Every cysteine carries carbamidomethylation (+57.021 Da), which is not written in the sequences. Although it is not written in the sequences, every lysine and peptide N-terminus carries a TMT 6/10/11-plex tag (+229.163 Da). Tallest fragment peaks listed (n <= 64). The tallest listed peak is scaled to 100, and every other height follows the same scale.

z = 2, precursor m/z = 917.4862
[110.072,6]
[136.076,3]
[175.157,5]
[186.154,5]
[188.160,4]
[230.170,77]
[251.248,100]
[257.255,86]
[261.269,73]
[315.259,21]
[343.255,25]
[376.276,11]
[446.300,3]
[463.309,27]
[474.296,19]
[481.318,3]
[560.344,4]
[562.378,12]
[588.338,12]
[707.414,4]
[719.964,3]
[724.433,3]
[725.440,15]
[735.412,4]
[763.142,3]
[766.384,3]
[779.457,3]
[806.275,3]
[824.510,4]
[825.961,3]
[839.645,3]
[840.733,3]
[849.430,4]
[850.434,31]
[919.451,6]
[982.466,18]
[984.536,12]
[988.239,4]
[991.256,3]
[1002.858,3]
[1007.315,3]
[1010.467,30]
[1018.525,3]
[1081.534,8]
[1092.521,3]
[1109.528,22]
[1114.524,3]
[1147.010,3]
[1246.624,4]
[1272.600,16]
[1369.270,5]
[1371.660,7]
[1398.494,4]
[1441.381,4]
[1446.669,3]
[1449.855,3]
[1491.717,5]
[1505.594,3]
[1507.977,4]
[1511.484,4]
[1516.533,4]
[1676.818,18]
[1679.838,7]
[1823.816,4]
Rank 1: LMNFDCVYVSK
Assignment confidence: firm
Mods: only the fixed ones; Calculated monoisotopic mass: 1832.9571 Da; Error: +0.4 ppm; Explained intensity: 49%; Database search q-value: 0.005; Order not shown by the fragments: none
Explained peaks:
[110.072,6] (unknown)
[136.076,3] (Y immonium)
[175.157,5] (unknown)
[186.154,5] (unknown)
[188.160,4] (unknown)
[230.170,77] (cleaved tag)
[251.248,100] (unknown)
[257.255,86] (unknown)
[261.269,73] (unknown)
[315.259,21] (a1)
[343.255,25] (b1)
[376.276,11] (y1)
[446.300,3] (a2)
[463.309,27] (y2)
[474.296,19] (b2)
[481.318,3] (unknown)
[560.344,4] (a3)
[562.378,12] (y3)
[588.338,12] (b3)
[707.414,4] (a4)
[719.964,3] (unknown)
[724.433,3] (unknown)
[725.440,15] (y4)
[735.412,4] (b4)
[763.142,3] (unknown)
[766.384,3] (unknown)
[779.457,3] (unknown)
[806.275,3] (unknown)
[824.510,4] (y5)
[825.961,3] (unknown)
[839.645,3] (unknown)
[840.733,3] (unknown)
[849.430,4] (unknown)
[850.434,31] (b5)
[919.451,6] (unknown)
[982.466,18] (a6)
[984.536,12] (y6)
[988.239,4] (unknown)
[991.256,3] (unknown)
[1002.858,3] (unknown)
[1007.315,3] (unknown)
[1010.467,30] (b6)
[1018.525,3] (unknown)
[1081.534,8] (a7)
[1092.521,3] (unknown)
[1109.528,22] (b7)
[1114.524,3] (unknown)
[1147.010,3] (unknown)
[1246.624,4] (y8)
[1272.600,16] (b8)
[1369.270,5] (unknown)
[1371.660,7] (b9)
[1398.494,4] (unknown)
[1441.381,4] (unknown)
[1446.669,3] (unknown)
[1449.855,3] (unknown)
[1491.717,5] (y10)
[1505.594,3] (unknown)
[1507.977,4] (unknown)
[1511.484,4] (unknown)
[1516.533,4] (unknown)
[1676.818,18] (unknown)
[1679.838,7] (unknown)
[1823.816,4] (unknown)

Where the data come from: Species: Mytilus galloprovincialis. Sample conditions: run type: fraction series; material: gills; mixed conditions: control, solvent control (acetone) and TDCPP 10 µg/L at 7 and 28 days; extract: high pH reversed-phase peptide fraction; fraction: fraction 7. Cleavage enzyme: trypsin. Data acquired on LTQ Orbitrap Elite.